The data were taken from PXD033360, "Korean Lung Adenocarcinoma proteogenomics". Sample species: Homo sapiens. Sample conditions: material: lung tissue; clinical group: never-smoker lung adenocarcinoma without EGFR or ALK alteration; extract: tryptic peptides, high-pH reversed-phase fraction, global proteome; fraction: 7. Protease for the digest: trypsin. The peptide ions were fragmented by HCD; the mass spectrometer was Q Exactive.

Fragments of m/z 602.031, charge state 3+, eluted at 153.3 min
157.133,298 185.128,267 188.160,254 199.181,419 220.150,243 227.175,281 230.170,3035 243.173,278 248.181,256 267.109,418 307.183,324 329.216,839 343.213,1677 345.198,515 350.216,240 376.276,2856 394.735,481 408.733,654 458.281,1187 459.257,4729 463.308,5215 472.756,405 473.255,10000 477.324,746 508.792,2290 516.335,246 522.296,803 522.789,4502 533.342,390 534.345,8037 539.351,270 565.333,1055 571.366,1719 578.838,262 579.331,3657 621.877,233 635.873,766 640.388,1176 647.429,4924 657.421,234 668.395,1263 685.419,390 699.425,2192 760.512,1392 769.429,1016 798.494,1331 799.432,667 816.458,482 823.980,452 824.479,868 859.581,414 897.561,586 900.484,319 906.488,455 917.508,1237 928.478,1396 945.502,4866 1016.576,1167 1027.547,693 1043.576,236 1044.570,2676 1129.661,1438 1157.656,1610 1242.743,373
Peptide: [+229.1629]-VRAEMEVLLASK[+229.1629] (confident)
Formula: C74[13C]8H144N18[15N]2O22S | Backbone bonds with an ion: 9 of 11 | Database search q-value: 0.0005 | Source protein: Plectin (PLEC, Q15149) | Position in protein: 1897-1908 | Species: Homo sapiens
Explained peaks:
157.133,298[internal-LA-CO] 185.128,267[internal-LA] 188.160,254[n/a] 199.181,419[internal-LL-CO] 220.150,243[n/a] 227.175,281[internal-LL] 230.170,3035[cleaved tag] 243.173,278[b2(2+)] 248.181,256[n/a] 267.109,418[n/a] 307.183,324[n/a] 329.216,839[n/a] 343.213,1677[b4(2+)] 345.198,515[n/a] 350.216,240[n/a] 376.276,2856[y1] 394.735,481[n/a] 408.733,654[b5(2+)] 458.281,1187[n/a] 459.257,4729[n/a] 463.308,5215[y2] 472.756,405[n/a] 473.255,10000[b6(2+)] 477.324,746[n/a] 508.792,2290[n/a] 516.335,246[y3-H2O] 522.296,803[n/a] 522.789,4502[b7(2+)] 533.342,390[n/a] 534.345,8037[y3] 539.351,270[b3-NH3] 565.333,1055[n/a] 571.366,1719[n/a] 578.838,262[n/a] 579.331,3657[b8(2+)] 621.877,233[n/a] 635.873,766[b9(2+)] 640.388,1176[n/a] 647.429,4924[y4] 657.421,234[a4] 668.395,1263[b4-NH3] 685.419,390[b4] 699.425,2192[n/a] 760.512,1392[y5] 769.429,1016[n/a] 798.494,1331[n/a] 799.432,667[b5-NH3] 816.458,482[b5] 823.980,452[n/a] 824.479,868[n/a] 859.581,414[y6] 897.561,586[n/a] 900.484,319[n/a] 906.488,455[n/a] 917.508,1237[a6] 928.478,1396[b6-NH3] 945.502,4866[b6] 1016.576,1167[a7] 1027.547,693[b7-NH3] 1043.576,236[n/a] 1044.570,2676[b7] 1129.661,1438[a8] 1157.656,1610[b8] 1242.743,373[n/a]
Another precursor seems to contribute: [+229.1629]-DLIQVVHEYTK[+229.1629]/3 at m/z 601.69, with 458.28 [b2] | 477.32 [y2] | 571.37 [b3] | 640.39 [y3] | 699.43 [b4] | 769.43 [y4] | 798.49 [b5] | 897.56 [b6] | 906.49 [y5]